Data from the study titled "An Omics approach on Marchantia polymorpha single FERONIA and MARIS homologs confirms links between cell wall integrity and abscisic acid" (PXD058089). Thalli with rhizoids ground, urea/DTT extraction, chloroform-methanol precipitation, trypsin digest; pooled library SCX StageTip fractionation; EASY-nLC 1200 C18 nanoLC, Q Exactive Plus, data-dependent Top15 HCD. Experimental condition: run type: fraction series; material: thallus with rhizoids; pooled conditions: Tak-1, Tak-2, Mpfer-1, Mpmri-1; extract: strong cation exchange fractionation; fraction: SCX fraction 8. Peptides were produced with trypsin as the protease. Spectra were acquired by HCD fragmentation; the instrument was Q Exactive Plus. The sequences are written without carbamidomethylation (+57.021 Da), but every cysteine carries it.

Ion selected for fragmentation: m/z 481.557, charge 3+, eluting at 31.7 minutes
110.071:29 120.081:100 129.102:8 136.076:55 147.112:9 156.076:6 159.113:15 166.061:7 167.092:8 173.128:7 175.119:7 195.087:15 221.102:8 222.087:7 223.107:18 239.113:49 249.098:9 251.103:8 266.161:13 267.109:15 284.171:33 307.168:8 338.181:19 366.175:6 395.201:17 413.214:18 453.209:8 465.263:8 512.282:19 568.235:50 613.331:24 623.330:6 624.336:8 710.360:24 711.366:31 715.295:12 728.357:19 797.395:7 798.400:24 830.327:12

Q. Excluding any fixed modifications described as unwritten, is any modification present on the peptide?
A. No modifications to list.

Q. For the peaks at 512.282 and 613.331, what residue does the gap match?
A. The gap amounts to 101.049; the matching residue is threonine (T) at residue mass 101.048.

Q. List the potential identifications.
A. THVDDFDTVEHK (confidence 99%)

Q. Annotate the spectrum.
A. 110.071 imm(H), 120.081 imm(F), 129.102 y1-H2O+, 147.112 y1+, 221.102 b2-H2O+, 239.113 b2+, 249.098 int EH-H2O, 266.161 y2-H2O+, 267.109 int EH, 284.171 y2+, 307.168 y5++, 338.181 b3+, 366.175 int VEH, 395.201 y3-H2O+, 413.214 y3+, 453.209 b4+, 512.282 y4+, 568.235 b5+, 613.331 y5+, 728.357 y6+, 830.327 b7+

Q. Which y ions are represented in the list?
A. y1, y2, y3, y4, y5 and y6.

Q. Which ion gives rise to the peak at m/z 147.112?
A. The signal at m/z 147.112 corresponds to y1+, namely the last residue (K), charge 1+.

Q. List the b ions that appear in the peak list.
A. b2, b3, b4, b5 and b7.